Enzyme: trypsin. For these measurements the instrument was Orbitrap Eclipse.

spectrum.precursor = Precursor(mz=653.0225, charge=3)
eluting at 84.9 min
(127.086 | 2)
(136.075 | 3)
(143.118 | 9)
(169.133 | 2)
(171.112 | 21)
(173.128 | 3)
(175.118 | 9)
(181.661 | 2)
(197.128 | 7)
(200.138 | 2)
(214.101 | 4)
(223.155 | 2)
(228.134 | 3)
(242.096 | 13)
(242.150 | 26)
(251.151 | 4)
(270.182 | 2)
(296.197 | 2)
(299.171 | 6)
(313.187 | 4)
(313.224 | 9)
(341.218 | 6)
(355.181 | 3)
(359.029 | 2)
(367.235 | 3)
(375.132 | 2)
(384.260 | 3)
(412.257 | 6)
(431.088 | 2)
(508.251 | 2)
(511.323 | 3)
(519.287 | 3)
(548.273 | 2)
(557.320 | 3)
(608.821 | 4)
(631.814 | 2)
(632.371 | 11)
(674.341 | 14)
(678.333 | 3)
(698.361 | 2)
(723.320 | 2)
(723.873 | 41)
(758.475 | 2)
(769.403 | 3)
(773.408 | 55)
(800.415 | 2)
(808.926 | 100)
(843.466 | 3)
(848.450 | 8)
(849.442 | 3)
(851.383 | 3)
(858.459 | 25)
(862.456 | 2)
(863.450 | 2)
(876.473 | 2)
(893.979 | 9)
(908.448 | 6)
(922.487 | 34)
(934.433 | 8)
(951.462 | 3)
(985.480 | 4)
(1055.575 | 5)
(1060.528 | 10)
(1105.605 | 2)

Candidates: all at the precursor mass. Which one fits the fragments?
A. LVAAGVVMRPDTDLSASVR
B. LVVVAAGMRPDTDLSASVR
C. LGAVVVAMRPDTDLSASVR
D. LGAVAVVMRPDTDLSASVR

D, that is, LGAVAVVMRPDTDLSASVR. Matches among the b and y ions: 12 for A, 8 for B, 14 for C and 18 for D.

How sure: very high, 99%
Annotated peaks: 808.926 y15^2, 773.408 y14^2, 723.873 y13^2, 922.487 y18^2, 242.150 b3, 858.459 y16^2, 171.112 b2, 674.341 y12^2, 632.371 y6, 1060.528 y10, 313.224 a4, 175.118 y1, 893.979 y17^2, 143.118 a2, 848.450 y8, 299.171 int. GAVA, 412.257 b5, 341.218 b4, 608.821 y11^2, 519.287 y5, 228.134 int. GAV, 384.260 a5, 511.323 b6, 800.415 y15-17^2, 270.182 int. VAV